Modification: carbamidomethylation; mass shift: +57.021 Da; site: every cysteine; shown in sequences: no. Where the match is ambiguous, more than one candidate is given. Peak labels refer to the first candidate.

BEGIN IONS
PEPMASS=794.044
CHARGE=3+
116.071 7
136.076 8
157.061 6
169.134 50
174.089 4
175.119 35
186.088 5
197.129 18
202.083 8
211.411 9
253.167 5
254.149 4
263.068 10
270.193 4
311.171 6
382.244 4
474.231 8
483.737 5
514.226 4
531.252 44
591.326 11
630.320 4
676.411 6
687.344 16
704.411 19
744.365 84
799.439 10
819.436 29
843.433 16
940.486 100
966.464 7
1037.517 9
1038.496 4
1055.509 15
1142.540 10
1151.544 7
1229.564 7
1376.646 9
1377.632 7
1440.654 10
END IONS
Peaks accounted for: 136.076 is Y immonium, 169.134 is PV-CO internal, 174.089 is NS-CO internal, 175.119 is y1, 186.088 is AN internal, 197.129 is PV internal, 202.083 is NS internal, 253.167 is b2-NH3, 254.149 is PVG internal, 263.068 is DM(+15.99) internal, 270.193 is b2, 311.171 is PVGG internal, 474.231 is y4, 483.737 is b8^2+, 514.226 is y5-NH3, 531.252 is y5, 591.326 is b5, 630.320 is y6, 676.411 is a6, 687.344 is y7, 704.411 is b6, 744.365 is y8, 819.436 is b7, 843.433 is y9, 940.486 is y10, 966.464 is b8, 1037.517 is b9, 1038.496 is y11-NH3, 1055.509 is y11, 1142.540 is y12, 1151.544 is b10, 1229.564 is y13, 1376.646 is b13-CH4SO, 1440.654 is b13
Leading candidate: LRGTYLDM(+15.99)ANSSDPVGGVGPSDR (confidence 0.99)
Mods: oxidation on M8
Molecular formula: C98H158N30O37S
Monoisotopic mass: 2379.1125 Da
Share of listed intensity explained: 93%
Backbone bonds with an ion: 17 of 22
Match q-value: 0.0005
From protein: OmpW family protein (ompW2, Q0K538)
Precursor neutral mass: 2379.110 Da
Order taken from the database: L1-R2, G3-Y5, P20-D22

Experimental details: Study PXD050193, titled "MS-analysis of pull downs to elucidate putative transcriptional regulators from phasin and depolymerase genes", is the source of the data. The origin of the sample is Cupriavidus necator H16. Experimental condition: strain: Re2058/pCB113 (derived from H16); material: promoter pull-down eluate from crude protein extract; medium: mineral salts medium with canola oil and urea; treatment: promoter DNA pull-down. The digestion used trypsin. MS used: Q Exactive HF. Note that fragments of known charge are reported as if singly charged.